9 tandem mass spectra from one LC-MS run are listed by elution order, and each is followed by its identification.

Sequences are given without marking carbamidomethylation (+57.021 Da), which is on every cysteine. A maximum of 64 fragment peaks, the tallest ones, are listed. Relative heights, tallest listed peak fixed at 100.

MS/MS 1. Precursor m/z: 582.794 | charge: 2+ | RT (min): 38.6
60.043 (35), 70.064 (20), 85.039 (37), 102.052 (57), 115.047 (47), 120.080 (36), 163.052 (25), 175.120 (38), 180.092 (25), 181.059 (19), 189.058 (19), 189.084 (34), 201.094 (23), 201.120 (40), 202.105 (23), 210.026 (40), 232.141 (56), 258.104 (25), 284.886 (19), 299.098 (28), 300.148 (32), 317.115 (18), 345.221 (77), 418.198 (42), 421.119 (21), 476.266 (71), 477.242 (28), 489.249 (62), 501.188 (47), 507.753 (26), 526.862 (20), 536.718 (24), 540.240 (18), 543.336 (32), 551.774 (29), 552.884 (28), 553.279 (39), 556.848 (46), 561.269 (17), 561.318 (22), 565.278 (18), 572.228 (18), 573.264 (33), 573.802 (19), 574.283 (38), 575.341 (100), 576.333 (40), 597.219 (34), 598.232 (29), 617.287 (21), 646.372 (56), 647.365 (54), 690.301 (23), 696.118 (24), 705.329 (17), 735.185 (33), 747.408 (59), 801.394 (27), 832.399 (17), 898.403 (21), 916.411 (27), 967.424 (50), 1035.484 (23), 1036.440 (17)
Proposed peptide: GGSDTTAVMLGR
ID confidence: highly likely, 90%
PTMs: none; Elemental formula: C46H81N15O18S; Intensity explained: 28%; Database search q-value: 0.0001; Source protein: Aspartokinase (lysC, I3R0J2); Protein positions: 149-160
Fragment annotation: 575.34 = y5; 345.22 = y3; 476.27 = y4; 747.41 = y7; 646.37 = y6; 232.14 = y2; 501.19 = b6-18; 175.12 = y1; 574.28 = prec-17(2+); 299.10 = b4-18; 317.12 = b4; 572.23 = b7-18

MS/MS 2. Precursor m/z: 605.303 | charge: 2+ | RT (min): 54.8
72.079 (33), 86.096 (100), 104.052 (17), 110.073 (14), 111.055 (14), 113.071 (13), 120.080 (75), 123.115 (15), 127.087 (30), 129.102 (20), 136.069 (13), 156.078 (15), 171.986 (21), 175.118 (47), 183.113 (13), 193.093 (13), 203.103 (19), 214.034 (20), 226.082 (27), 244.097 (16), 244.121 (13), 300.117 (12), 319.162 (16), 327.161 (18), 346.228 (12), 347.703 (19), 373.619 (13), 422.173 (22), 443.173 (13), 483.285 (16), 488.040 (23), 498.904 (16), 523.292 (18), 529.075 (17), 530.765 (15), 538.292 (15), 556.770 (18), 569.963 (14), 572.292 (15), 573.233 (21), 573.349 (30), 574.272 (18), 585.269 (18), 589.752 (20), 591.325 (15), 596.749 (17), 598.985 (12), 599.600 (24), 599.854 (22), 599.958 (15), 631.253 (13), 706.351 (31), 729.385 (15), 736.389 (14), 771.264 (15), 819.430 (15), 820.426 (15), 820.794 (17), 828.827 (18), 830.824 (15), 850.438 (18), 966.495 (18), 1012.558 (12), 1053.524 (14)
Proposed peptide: NEFIDPGYVR
ID confidence: almost certain, 99%
PTMs: none; Elemental formula: C55H80N14O17; Intensity explained: 31%; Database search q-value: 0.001; Source protein: DUF7979 domain-containing protein (HFX_0776, I3R2N9); Protein positions: 75-84
Fragment annotation: 86.10 = imm L/I; 120.08 = imm F; 175.12 = y1; 72.08 = imm V; 706.35 = y6; 226.08 = b2-18; 966.50 = y8; 244.10 = b2; 820.43 = y7 isotope; 819.43 = y7; 591.33 = y5

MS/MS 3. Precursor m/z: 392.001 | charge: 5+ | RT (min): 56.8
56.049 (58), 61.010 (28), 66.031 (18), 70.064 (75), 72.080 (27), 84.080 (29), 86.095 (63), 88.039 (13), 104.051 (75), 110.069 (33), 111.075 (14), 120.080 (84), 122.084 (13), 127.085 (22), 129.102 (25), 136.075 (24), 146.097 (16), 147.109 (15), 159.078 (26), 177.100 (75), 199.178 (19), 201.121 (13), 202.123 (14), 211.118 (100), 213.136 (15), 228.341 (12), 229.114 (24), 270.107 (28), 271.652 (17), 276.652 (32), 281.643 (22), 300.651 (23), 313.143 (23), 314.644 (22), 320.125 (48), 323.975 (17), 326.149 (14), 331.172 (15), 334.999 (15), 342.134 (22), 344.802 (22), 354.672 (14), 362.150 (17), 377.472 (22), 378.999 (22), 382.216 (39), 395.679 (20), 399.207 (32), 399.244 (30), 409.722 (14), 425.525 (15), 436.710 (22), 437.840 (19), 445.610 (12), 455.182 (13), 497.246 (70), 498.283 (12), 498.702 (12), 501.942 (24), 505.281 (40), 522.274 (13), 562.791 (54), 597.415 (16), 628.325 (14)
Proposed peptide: ARPGDMGFDIVHYNVHK
ID confidence: highly likely, 90%
PTMs: none; Elemental formula: C87H130N26O24S; Intensity explained: 49%; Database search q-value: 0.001; Source protein: glycine dehydrogenase (aminomethyl-transferring) (gcvP, I3R782); Protein positions: 252-268
Fragment annotation: 211.12 = b2-17; 120.08 = imm F; 70.06 = imm P; 104.05 = imm M; 497.25 = b5; 86.10 = imm L/I; 562.79 = y9(2+); 320.13 = internal-GFD; 505.28 = y8(2+); 382.22 = b4; 110.07 = imm H; 399.21 = y6(2+); 84.08 = imm K-17; 270.11 = internal-PGD; 72.08 = imm V; 129.10 = y1-18; 136.08 = imm Y; 314.64 = b6(2+); 88.04 = imm D

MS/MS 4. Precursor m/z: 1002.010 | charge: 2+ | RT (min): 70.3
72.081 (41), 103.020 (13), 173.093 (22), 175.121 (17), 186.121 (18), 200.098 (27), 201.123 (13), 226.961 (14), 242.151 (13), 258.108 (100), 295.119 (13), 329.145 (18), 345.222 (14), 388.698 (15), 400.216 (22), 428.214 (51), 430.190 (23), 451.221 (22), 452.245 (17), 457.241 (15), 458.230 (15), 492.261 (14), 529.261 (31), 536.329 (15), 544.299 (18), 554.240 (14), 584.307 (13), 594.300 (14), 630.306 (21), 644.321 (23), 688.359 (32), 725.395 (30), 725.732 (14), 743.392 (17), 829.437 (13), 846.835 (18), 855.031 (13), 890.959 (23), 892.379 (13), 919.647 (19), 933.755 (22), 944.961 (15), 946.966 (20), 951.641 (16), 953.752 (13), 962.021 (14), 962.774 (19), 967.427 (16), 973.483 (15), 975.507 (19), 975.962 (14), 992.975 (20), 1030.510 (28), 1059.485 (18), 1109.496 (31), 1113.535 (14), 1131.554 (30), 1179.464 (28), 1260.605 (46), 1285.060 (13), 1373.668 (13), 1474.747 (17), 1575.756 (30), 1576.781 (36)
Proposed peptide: ADAAVTTLETNEVDLDAVR
ID confidence: almost certain, 99%
PTMs: none; Elemental formula: C83H139N23O34; Intensity explained: 46%; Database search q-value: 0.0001; Source protein: 2-keto-3-deoxygluconate kinase (kdgK1, I3R1Y9); Protein positions: 108-126
Fragment annotation: 258.11 = b3; 428.21 = b5; 1260.61 = y11; 72.08 = imm V; 688.36 = y6; 529.26 = b6; 725.40 = b8-18; 1575.76 = y14; 1131.55 = y10; 1030.51 = y9; 400.22 = a5; 630.31 = b7; 992.98 = prec-18(2+); 329.15 = b4; 175.12 = y1; 743.39 = b8; 1474.75 = y13; 973.48 = b10; 1113.54 = y10-18; 345.22 = y3; 242.15 = internal-AAV; 201.12 = internal-VT; 1373.67 = y12

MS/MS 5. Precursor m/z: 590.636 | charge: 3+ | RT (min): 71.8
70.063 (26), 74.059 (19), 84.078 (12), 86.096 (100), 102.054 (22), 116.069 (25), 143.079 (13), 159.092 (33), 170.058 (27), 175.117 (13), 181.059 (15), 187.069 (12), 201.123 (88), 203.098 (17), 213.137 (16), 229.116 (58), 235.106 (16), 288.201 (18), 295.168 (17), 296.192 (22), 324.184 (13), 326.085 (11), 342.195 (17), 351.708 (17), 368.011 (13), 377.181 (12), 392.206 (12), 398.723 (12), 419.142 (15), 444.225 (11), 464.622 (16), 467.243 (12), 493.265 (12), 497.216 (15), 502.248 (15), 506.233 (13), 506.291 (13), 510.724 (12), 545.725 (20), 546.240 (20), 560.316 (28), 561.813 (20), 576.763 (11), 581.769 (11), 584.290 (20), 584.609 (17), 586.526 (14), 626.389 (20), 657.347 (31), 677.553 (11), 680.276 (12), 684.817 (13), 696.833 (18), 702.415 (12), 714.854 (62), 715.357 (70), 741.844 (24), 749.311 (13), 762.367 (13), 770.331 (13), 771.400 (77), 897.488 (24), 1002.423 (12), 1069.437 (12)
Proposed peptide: DLLDSSELSIHNAVTR
ID confidence: highly likely, 90%
PTMs: none; Elemental formula: C74H124N22O28; Intensity explained: 43%; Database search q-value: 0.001; Source protein: ABC transport system regulatory protein (phoU, I3R758); Protein positions: 123-138
Fragment annotation: 86.10 = imm L/I; 201.12 = a2; 771.40 = y14(2+); 715.36 = y13(2+) isotope; 714.85 = y13(2+); 229.12 = b2; 657.35 = y12(2+); 560.32 = y5; 897.49 = y8; 102.05 = imm E; 74.06 = imm T; 419.14 = internal-DSSE; 175.12 = y1

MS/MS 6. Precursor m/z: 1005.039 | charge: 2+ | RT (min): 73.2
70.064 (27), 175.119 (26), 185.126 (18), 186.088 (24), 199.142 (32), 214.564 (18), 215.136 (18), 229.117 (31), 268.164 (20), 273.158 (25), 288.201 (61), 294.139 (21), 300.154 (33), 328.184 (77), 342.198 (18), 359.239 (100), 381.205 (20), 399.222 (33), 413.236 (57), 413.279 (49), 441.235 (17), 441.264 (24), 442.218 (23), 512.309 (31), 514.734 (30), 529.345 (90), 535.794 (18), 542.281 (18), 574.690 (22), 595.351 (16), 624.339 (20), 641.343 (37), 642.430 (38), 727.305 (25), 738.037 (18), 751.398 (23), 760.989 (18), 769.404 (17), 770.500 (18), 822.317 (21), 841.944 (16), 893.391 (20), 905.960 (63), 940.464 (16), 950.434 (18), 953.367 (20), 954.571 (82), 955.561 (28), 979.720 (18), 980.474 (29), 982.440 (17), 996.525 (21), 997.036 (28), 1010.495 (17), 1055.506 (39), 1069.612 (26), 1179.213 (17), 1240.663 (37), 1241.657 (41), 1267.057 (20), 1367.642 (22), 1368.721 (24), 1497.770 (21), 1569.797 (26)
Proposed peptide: VVELAEQGNDPSQIGLALR
ID confidence: almost certain, 99%
PTMs: none; Elemental formula: C86H145N25O30; Intensity explained: 62%; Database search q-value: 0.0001; Source protein: Small ribosomal subunit protein uS15 (rps15P, I3R3R6); Protein positions: 37-55
Fragment annotation: 359.24 = y3; 529.35 = y5; 954.57 = y9; 328.18 = b3; 905.96 = y17(2+); 288.20 = y2; 413.24 = internal-VELA; 413.28 = a4; 1241.66 = y12 isotope; 1055.51 = b10; 642.43 = y6; 1240.66 = y12; 641.34 = b6; 199.14 = b2; 229.12 = internal-VE; 512.31 = b5; 70.06 = imm P; 1069.61 = y10; 175.12 = y1; 186.09 = internal-QG; 1368.72 = y13; 441.26 = b4; 751.40 = b7-18; 1367.64 = b13; 1497.77 = y14; 996.53 = prec-17(2+); 185.13 = internal-LA; 770.50 = y7; 769.40 = b7; 940.46 = b9

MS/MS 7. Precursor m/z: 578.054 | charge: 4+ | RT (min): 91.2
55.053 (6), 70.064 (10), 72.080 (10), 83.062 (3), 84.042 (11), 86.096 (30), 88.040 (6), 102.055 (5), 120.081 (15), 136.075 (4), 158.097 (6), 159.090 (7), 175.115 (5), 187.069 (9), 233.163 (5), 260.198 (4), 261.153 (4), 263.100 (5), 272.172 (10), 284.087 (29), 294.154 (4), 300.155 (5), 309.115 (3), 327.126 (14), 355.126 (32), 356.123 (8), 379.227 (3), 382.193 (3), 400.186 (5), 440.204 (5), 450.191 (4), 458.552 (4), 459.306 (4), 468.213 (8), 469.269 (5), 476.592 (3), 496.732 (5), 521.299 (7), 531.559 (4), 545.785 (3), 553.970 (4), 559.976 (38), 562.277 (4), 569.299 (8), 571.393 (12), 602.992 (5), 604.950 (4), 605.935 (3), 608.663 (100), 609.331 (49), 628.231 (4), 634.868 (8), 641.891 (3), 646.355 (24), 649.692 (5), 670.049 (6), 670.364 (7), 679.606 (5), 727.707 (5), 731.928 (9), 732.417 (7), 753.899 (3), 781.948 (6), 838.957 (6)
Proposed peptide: EGDALFDVGHELRPSDLGLLR
ID confidence: highly likely, 90%
PTMs: none; Elemental formula: C101H161N29O33; Intensity explained: 51%; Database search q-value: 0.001; Source protein: Molybdenum cofactor biosynthesis protein MoaA (moeA2, I3R6Z1); Protein positions: 148-168
Fragment annotation: 608.66 = y16(3+); 355.13 = b4-18; 86.10 = imm L/I; 284.09 = b3-18; 646.36 = y17(3+); 120.08 = imm F; 571.39 = y5; 70.06 = imm P; 72.08 = imm V; 187.07 = b2; 634.87 = y11(2+); 468.21 = b5-18; 521.30 = y14(3+); 88.04 = imm D; 838.96 = y15(2+); 469.27 = y12(3+); 102.06 = a1; 300.16 = internal-DAL; 294.15 = internal-VGH

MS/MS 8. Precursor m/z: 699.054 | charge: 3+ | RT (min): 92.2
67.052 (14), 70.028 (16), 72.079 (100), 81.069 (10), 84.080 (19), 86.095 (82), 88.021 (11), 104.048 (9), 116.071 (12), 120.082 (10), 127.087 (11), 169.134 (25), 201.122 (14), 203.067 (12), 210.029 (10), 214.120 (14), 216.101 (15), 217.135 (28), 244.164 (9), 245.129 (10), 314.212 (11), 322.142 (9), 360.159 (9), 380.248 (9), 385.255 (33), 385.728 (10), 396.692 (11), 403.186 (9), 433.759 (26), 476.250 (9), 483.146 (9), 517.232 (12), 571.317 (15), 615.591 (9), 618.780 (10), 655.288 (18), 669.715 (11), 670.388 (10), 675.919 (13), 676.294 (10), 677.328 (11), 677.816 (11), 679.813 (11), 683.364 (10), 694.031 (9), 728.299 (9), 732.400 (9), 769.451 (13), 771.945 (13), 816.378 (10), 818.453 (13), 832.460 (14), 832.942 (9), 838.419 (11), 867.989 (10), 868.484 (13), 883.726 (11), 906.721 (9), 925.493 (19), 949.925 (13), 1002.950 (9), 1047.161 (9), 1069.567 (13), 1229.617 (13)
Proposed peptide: KEVDLETVLDSPVVADPLR
ID confidence: highly likely, 90%
PTMs: none; Elemental formula: C92H155N23O32; Intensity explained: 33%; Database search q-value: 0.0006; Source protein: 3-ketoacyl-CoA thiolase (phaAa, I3R3D1); Protein positions: 184-202
Fragment annotation: 72.08 = imm V; 86.10 = imm L/I; 385.26 = y3; 433.76 = y8(2+); 84.08 = imm K-17; 571.32 = y5; 769.45 = y7; 1229.62 = b11; 670.39 = y6

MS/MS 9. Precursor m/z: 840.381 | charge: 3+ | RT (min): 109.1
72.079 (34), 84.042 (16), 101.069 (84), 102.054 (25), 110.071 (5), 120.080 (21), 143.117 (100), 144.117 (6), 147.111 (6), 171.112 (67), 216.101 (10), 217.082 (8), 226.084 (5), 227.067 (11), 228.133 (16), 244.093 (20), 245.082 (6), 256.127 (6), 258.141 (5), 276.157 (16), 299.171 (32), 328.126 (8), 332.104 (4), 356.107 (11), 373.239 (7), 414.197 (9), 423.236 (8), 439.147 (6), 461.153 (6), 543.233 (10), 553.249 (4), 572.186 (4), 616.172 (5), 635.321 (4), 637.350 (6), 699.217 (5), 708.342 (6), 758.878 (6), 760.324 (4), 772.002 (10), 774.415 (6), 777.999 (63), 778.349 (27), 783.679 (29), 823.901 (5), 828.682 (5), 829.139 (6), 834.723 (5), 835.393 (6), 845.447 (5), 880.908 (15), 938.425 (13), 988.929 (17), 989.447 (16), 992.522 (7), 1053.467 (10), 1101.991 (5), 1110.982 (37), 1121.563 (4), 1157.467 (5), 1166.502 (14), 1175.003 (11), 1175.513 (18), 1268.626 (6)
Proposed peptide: AVQDETDDETFFEFAHTLFEK
ID confidence: almost certain, 99%
PTMs: none; Elemental formula: C114H159N25O40; Intensity explained: 70%; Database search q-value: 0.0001; Source protein: DsbA family protein (dsbG, I3R405); Protein positions: 135-155
Fragment annotation: 143.12 = a2; 101.07 = imm Q; 171.11 = b2; 1110.98 = y18(2+); 72.08 = imm V; 299.17 = b3; 783.68 = y19(3+); 102.05 = imm E; 120.08 = imm F; 244.09 = internal-QD; 1175.51 = y19(2+) isotope; 276.16 = y2; 228.13 = internal-VQ; 880.91 = y14(2+); 1166.50 = y19-17(2+); 938.43 = y15(2+); 1175.00 = y19(2+); 1053.47 = y17(2+); 543.23 = b5; 414.20 = b4; 423.24 = y7(2+); 217.08 = internal-TD; 992.52 = y8; 774.42 = y6; 637.35 = y5; 708.34 = y11(2+); 1268.63 = y10; 758.88 = y12(2+); 147.11 = y1; 461.15 = internal-DETD; 1101.99 = y18-18(2+); 258.14 = y2-18; 110.07 = imm H; 845.45 = y7; 1121.56 = y9

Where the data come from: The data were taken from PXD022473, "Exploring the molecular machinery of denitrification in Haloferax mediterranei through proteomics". The sample originates from Haloferax mediterranei ATCC 33500. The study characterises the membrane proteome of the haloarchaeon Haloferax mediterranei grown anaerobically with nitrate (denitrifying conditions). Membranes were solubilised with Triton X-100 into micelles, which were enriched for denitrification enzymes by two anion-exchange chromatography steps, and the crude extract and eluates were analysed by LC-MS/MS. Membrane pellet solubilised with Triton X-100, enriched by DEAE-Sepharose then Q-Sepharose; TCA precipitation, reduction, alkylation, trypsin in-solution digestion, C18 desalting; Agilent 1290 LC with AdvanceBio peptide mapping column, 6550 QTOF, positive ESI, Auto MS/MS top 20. Experimental condition: strain: R-4 (ATCC 33500); material: membrane fraction (detergent micelles); genotype: wild type; treatment: anaerobic with 50 mM nitrate (denitrifying); time: 6 days anaerobic incubation; medium: 20% salt water with 0.5% yeast extract; extract: Triton X-100 solubilised membrane proteins; method: reversed-phase peptide LC, positive ESI QTOF, Auto MS/MS. enzyme=trypsin. Frag. method: CID.